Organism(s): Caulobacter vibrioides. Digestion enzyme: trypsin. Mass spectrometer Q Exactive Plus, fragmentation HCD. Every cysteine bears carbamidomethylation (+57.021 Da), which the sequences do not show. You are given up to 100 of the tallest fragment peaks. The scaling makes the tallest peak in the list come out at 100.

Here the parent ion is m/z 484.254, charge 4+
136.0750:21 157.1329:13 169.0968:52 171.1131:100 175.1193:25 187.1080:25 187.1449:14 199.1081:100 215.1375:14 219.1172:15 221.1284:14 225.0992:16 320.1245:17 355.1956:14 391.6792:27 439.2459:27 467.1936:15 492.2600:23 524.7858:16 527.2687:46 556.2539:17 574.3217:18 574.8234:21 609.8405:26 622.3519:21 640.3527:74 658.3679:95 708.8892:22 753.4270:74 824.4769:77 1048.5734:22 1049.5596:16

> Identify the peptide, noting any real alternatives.
* DGFTPTPAVSHAILTHNR 99%

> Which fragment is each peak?
int(TP) (199.1081), int(AV) (171.1131), y(12)²⁺ (658.3679), y(7) (824.4769), y(5) (640.3527), int(PA) (169.0968), y(4) (527.2687), y(12)³⁺ (439.2459), y(11)²⁺ (609.8405), int(VS) (187.1080), y(1) (175.1193), int(PAVSH) (492.2600), y(9) (1048.5734), y(13)²⁺ (708.8892), y(10)²⁺+i (574.8234), y(10)²⁺ (574.3217), b(3) (320.1245), y(9)²⁺ (524.7858), int(SH) (225.0992), int(PAVS) (355.1956), int(LT) (215.1375), int(LT-CO) (187.1449)

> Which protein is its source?
Phosphoglucomutase (CCNA_00083, A0A0H3C2P3), residues 114 to 131.

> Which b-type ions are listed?
b3.

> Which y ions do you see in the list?
y1, y4, y5, y7, y9, y10, y11, y12 and y13.